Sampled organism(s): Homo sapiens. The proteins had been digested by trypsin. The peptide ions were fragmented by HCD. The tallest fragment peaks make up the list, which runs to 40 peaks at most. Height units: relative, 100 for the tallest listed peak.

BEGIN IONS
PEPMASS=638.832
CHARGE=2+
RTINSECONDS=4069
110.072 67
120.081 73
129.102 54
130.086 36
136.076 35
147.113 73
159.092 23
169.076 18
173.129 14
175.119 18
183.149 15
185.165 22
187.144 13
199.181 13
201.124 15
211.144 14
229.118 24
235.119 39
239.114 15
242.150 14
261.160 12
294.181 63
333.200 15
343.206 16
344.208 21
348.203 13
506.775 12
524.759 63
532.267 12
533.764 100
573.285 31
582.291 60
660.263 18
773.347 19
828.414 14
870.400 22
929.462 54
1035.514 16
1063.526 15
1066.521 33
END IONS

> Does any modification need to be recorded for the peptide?
No, there is none to report.

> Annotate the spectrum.
147.11 -> y1 +K, 294.18 -> y2 +F, 828.41 -> y6, 929.46 -> y7 +T, 1066.52 -> y8 +H, 533.76 -> y8++, 582.29 -> y9++ +P, 211.14 -> b2 +LP, 348.20 -> b3 +H, 870.40 -> b7, 129.10 -> y1-H2O, 130.09 -> y1-NH3, 524.76 -> y8-H2O++, 573.29 -> y9-H2O++, 183.15 -> a2, 235.12 -> internal PH, 239.11 -> internal HT, 261.16 -> internal IF, 110.07 -> imm H, 120.08 -> imm F, 136.08 -> imm Y

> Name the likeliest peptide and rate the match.
LPHTEYEIFK (confident)

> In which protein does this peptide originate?
Protein APCDD1 (APCDD1, Q8J025), residues 417 to 426.

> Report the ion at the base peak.
m/z 533.764 is identified as y8++, representing the last 8 residues (HTEYEIFK), charge 2+.